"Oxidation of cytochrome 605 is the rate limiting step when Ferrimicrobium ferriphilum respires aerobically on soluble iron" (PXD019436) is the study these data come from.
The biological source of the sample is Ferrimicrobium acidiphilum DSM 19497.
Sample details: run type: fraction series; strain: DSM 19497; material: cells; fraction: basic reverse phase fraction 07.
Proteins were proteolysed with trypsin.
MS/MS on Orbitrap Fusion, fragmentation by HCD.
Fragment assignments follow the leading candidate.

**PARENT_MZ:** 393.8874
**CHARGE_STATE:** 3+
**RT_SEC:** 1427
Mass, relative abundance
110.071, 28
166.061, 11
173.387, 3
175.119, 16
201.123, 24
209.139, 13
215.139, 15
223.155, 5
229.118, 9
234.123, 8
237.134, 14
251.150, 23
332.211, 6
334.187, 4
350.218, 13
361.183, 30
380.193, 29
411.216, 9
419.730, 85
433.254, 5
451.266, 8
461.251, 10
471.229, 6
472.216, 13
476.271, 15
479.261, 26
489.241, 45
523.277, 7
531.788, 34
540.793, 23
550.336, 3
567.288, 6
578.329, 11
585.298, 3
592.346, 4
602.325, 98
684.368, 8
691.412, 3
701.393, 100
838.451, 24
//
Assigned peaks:
m/z 175.119: y_1
m/z 361.183: y_3
m/z 489.241: y_4
m/z 602.325: y_5
m/z 701.393: y_6
m/z 838.451: y_7
m/z 419.730: y_7^2
m/z 476.271: y_8^2
m/z 540.793: y_9^2
m/z 229.118: b_2
m/z 479.261: b_4
m/z 578.329: b_5
m/z 691.412: b_6
m/z 471.229: y_4-H2O
m/z 472.216: y_4-NH3
m/z 585.298: y_5-NH3
m/z 684.368: y_6-NH3
m/z 411.216: y_7-NH3^2
m/z 531.788: y_9-H2O^2
m/z 461.251: b_4-H2O
m/z 201.123: a_2
m/z 451.266: a_4
m/z 550.336: a_5
m/z 209.139: internal HV-CO
m/z 223.155: internal IH-CO
m/z 237.134: internal HV
m/z 251.150: internal IH
m/z 350.218: internal IHV
m/z 380.193: internal EIH
m/z 110.071: imm(H)
Candidate sequences:
1) VEIHVLQGER (prob. 99%)
Calculated monoisotopic mass: 1178.6408 Da | Bond coverage: 8 of 9 | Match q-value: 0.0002